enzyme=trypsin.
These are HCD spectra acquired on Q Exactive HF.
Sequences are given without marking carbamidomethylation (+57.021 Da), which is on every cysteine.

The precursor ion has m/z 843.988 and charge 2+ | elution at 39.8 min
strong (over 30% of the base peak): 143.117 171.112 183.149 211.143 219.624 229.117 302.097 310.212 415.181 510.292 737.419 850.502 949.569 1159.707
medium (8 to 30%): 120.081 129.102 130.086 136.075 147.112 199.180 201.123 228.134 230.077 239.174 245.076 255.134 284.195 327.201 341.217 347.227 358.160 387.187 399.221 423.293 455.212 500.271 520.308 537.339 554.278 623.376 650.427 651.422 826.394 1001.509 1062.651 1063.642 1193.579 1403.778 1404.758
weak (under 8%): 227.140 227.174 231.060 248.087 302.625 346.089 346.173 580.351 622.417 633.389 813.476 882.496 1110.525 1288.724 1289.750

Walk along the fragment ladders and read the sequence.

The precursor at m/z 843.988 with charge 2+ has a neutral mass of 1685.961 Da.

y-ion ladder, read starting at the C-terminus, from H2O plus a proton (19.018):
y1 147.112: +128.094 = K
y3 347.227: +200.115 = a gap, perhaps L/I + S, or T + V
y4 510.292: +163.065 = Y
y5 623.376: +113.084 = L/I
y6 737.419: +114.043 = N
y7 850.502: +113.083 = L/I
y8 949.569: +99.067 = V
y9 1062.651: +113.082 = L/I
y10 1159.707: +97.056 = P
y12 1403.778: +244.071 = a gap, perhaps D + E, or M(+15.99) + P
Last y ion to MH+: 283.19 = an unassigned stretch

b series from the N-terminal end, starting value H+ (1.007):
b2 171.112: +170.105 = a gap, perhaps A + V, or G + L/I
b3 284.195: +113.083 = L/I
b4 399.221: +115.026 = D

b 399.221 plus y 1159.707 differs from the neutral mass plus two protons by 129.05 = E

From these steps alone: [170.105 Da]LDEPLVLNLY[200.115 Da]K. Any L could be I.

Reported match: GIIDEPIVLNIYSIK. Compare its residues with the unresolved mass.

GI accounts for the 170.105 gap (calc. 170.106).
SI accounts for the 200.115 gap (calc. 200.116).
The peptide's calculated mass is 1685.960 Da.

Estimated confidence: 99%
Fragment annotation:
143.117,a2
1159.707,y10
171.112,b2
850.502,y7
229.117,internal-ID
949.569,y8
510.292,y4
183.149,internal-PI-28
737.419,y6
310.212,internal-PIV
211.143,internal-PI
537.339,internal-PIVLN
245.076,internal-DE
347.227,y3
228.134,internal-LN
358.160,internal-IDE
1403.778,y12
1062.651,y9
623.376,y5
201.123,internal-SI
147.112,y1
199.180,internal-II-28
399.221,b4
423.293,internal-PIVL
284.195,b3
327.201,internal-VLN
455.212,internal-IDEP
130.086,y1-17
129.102,y1-18
341.217,internal-LNI
136.075,imm(Y)
227.174,internal-II
580.351,y10(2+)